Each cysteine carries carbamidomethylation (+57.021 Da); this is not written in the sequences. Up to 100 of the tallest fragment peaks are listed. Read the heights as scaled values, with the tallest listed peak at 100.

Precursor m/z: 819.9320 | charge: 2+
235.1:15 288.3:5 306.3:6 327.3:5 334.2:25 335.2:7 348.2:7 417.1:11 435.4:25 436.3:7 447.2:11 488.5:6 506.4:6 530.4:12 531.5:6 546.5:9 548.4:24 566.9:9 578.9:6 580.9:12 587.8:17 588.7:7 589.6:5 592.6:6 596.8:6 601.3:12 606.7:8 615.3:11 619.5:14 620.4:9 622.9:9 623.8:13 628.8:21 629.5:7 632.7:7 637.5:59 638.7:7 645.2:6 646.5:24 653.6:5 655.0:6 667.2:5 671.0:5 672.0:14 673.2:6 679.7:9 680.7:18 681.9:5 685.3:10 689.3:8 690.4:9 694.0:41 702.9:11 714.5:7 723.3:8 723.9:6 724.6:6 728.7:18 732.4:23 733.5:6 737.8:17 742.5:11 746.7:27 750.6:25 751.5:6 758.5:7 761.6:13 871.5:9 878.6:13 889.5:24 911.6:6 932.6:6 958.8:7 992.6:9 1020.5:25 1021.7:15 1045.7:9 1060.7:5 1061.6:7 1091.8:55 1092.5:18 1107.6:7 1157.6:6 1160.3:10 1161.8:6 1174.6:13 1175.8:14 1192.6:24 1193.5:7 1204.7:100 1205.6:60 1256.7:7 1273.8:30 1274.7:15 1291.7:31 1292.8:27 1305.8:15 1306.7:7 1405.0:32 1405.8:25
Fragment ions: y(2) +SE at 235.1; y(3) +L at 348.2; y(4) +S at 435.4; y(7) +NVL at 761.6; y(8) +K at 889.5; y(9) +M at 1020.5; y(10) +A at 1091.8; y(11) +T at 1192.6; y(12) +L at 1305.8; y(12)²⁺ at 653.6; b(2) +FW at 334.2; b(3) +L at 447.2; b(5) +TA at 619.5; b(6) +M at 750.6; b(7) +K at 878.6; b(8) +N at 992.6; b(10) +VL at 1204.7; b(11) +S at 1291.7; b(12) +L at 1405.0; y(6)-H2O at 629.5; y(8)-H2O at 871.5; y(11)-H2O at 1174.6; b(5)-H2O at 601.3; b(6)-H2O at 732.4; b(11)-H2O at 1273.8; b(11)-H2O²⁺ at 637.5; a(2) at 306.3; b(4)-H2O or y(5)-H2O at 530.4; y(10)²⁺ or b(9)²⁺ at 546.5; y(5) or b(4) at 548.4; y(13)²⁺ or b(13)²⁺ at 746.7; y(4) isotope at 436.3; b(6)-H2O isotope at 733.5; b(6) isotope at 751.5; y(9) isotope at 1021.7; y(11) isotope at 1193.5; b(10) isotope at 1205.6; b(11)-H2O isotope at 1274.7; b(11) isotope at 1292.8; y(12) isotope at 1306.7; b(12) isotope at 1405.8
Candidate peptides:
#1 FWLTAMKNVLSLSE, 0.99
Modified residues: none | Elemental formula: C76H119N17O21S | Calculated monoisotopic mass: 1637.8487 Da | Precursor mass error: +0.4 ppm | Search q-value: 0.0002 | Neutral mass: 1637.849 Da

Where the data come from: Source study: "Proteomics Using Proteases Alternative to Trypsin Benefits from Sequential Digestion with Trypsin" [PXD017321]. Source species: Schizosaccharomyces pombe OY26. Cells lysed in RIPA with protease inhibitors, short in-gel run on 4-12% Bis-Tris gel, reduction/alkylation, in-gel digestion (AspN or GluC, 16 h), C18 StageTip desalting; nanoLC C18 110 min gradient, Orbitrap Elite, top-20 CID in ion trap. The sample: strain: oy26; material: whole cell lysate; extract: in-gel digest with GluC. Enzymatic digestion was performed using Glu-C. The measurements used LTQ Orbitrap Elite as the mass spectrometer and CID for fragmentation. Low-resolution MS/MS; allow 0.5 m/z on fragment masses.